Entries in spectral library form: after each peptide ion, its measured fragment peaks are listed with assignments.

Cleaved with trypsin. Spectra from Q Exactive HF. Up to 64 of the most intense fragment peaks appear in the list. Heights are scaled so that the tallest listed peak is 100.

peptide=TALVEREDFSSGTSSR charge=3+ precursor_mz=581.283
-----
120.081 [19] = imm F
129.066 [50]
129.103 [77]
130.087 [19]
136.076 [30]
143.082 [11]
145.097 [90] = a2
147.077 [12]
147.113 [16]
150.597 [11]
157.133 [13]
173.092 [60] = b2
175.119 [21] = y1
178.055 [12]
187.144 [17]
199.108 [11]
200.140 [32]
228.135 [27]
244.075 [14]
244.133 [12]
246.127 [51]
272.069 [16]
272.173 [10]
286.177 [12] = b3
291.169 [16]
296.089 [15]
326.399 [12]
332.158 [10] = y3-NH3
345.159 [17]
398.690 [10]
417.734 [28]
442.075 [12]
470.275 [14]
485.275 [13]
499.268 [12]
499.762 [11]
507.256 [13] = y5
555.810 [11]
575.292 [12]
594.293 [22] = y6
599.326 [22]
603.826 [25]
627.345 [21]
640.374 [25]
663.318 [15] = y7-H2O
668.338 [18]
679.312 [22] = y12^2
681.312 [13] = y7
690.359 [25]
725.849 [13]
728.837 [83] = y13^2
756.909 [12]
758.365 [15]
776.393 [16]
777.399 [20]
785.384 [100] = y14^2
807.414 [12]
818.416 [19]
820.905 [21] = y15^2
828.379 [16] = y8
862.390 [21]
889.452 [56]
933.425 [16]
-----
Confidence: very strong, 99%

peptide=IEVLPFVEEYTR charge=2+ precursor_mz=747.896
-----
120.081 [10] = imm F
129.103 [7]
136.076 [13] = imm Y
143.118 [4]
147.113 [3]
157.098 [3]
157.133 [3]
173.128 [12]
175.119 [6] = y1
185.092 [4]
185.129 [3]
185.165 [4]
199.181 [2]
201.124 [6] = int. EV-CO
212.102 [2]
215.139 [15] = a2
217.134 [4] = int. PF-CO
229.118 [5] = int. EV
237.125 [5] = int. YT-CO
243.134 [77] = b2
245.130 [6] = int. PF
251.152 [3]
265.118 [3] = int. YT
342.202 [37] = b3
348.029 [2]
370.206 [2]
439.234 [3] = y3
520.756 [11] = y8^2
568.269 [4] = y4
573.819 [3]
694.374 [3]
697.318 [7] = y5
796.384 [9] = y6
847.393 [3]
926.024 [2]
943.466 [7]
990.980 [3]
1009.554 [3]
1023.497 [5]
1040.503 [100] = y8
1042.495 [10]
1145.599 [5]
1146.633 [3]
1153.581 [13] = y9
1252.659 [10] = y10
1381.682 [3]
-----
Confidence: very strong, 99%